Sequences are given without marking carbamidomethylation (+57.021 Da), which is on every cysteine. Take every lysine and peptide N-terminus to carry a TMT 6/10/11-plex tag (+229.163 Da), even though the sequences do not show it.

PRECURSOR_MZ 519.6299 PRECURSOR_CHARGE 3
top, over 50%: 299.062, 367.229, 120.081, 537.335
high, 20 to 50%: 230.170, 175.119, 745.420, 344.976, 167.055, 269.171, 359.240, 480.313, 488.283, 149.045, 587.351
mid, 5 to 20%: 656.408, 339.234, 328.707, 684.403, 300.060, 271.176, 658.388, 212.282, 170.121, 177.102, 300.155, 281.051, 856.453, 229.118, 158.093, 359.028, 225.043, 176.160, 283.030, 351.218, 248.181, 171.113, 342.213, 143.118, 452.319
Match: HLGFQSAVEALR [almost certain]
Modified residues: only the fixed ones | Elemental formula: C67[13C]4H114N19[15N]O19 | Precursor error: +0.3 ppm | Cleavages seen: 10 of 11 | Protein match: Ketohexokinase (Khk, E9Q1Q9) | Neutral mass: 1555.868 Da | Residues the ladder does not order: A10-L11
Ions assigned: 367.229 is b1; 120.081 is Imm-F; 537.335 is b3; 230.170 is whole tag; 175.119 is y1; 745.420 is y7; 269.171 is b3^2; 359.240 is y3; 480.313 is b2; 488.283 is y4; 587.351 is y5; 656.408 is a4; 339.234 is a1; 684.403 is b4; 271.176 is y2-NH3; 658.388 is y6; 300.155 is int(AVE); 856.453 is y8-NH3; 229.118 is int(VE); 158.093 is y1-NH3; 171.113 is int(LG); 342.213 is y3-NH3; 143.118 is int(LG-CO); 452.319 is a2

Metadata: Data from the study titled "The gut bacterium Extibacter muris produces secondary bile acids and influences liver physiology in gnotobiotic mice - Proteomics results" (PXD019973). The biological material was derived from Mus musculus. Recorded for this sample: material: liver. The peptides come from proteins digested with trypsin. The spectra were recorded on Q Exactive HF.